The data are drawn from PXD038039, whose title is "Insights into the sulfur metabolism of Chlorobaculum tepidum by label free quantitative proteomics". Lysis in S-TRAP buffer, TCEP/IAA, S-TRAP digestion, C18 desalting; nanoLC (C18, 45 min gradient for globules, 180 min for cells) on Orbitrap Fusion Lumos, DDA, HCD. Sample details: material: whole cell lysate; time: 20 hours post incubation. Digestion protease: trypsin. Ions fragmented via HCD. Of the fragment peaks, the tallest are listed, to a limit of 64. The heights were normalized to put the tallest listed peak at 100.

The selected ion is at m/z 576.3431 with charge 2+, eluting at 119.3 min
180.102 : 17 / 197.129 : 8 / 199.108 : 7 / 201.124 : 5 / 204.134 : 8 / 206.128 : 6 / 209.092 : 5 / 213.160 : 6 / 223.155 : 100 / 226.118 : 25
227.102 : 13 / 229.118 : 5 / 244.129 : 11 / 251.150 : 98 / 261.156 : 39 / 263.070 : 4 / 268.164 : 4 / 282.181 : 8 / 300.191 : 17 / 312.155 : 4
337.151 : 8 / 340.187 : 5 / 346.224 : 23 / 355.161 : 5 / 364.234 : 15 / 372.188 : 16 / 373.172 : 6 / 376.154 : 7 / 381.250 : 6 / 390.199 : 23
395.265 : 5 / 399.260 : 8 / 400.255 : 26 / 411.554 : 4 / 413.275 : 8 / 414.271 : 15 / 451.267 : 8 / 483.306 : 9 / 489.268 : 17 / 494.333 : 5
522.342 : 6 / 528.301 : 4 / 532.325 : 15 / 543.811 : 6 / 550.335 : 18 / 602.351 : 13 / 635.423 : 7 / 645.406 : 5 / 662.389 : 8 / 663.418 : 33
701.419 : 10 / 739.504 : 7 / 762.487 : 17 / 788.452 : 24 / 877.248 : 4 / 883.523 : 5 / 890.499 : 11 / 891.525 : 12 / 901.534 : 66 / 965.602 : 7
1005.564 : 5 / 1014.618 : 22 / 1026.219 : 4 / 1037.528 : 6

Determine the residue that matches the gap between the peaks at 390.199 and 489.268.
Subtraction gives 99.069, which matches the residue mass of valine (V) (99.068).

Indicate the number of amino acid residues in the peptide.
Residues: 10.

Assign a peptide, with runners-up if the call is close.
HLISVLVENK (confidence 0.99)

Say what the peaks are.
201.124 = internal-IS, 213.160 = internal-VL, 223.155 = a2, 229.118 = internal-VE, 244.129 = y2-NH3, 251.150 = b2, 261.156 = y2, 282.181 = internal-ISV-H2O, 300.191 = internal-ISV, 346.224 = b3-H2O, 364.234 = b3, 372.188 = y3-H2O, 373.172 = y3-NH3, 390.199 = y3, 399.260 = internal-SVLV, 413.275 = internal-LISV, 451.267 = b4, 489.268 = y4, 522.342 = a5, 532.325 = b5-H2O, 550.335 = b5, 602.351 = y5, 635.423 = a6, 645.406 = b6-H2O, 663.418 = b6, 701.419 = y6, 762.487 = b7, 788.452 = y7, 883.523 = y8-H2O, 891.525 = b8, 901.534 = y8, 1005.564 = b9, 1014.618 = y9
Further peaks fit a co-eluting peptide: IM[+15.9949]DIFTPIGK [z=2] - 204.134 = y2, 376.154 = b3, 414.271 = y4, 662.389 = y6, 890.499 = y8, 1037.528 = y9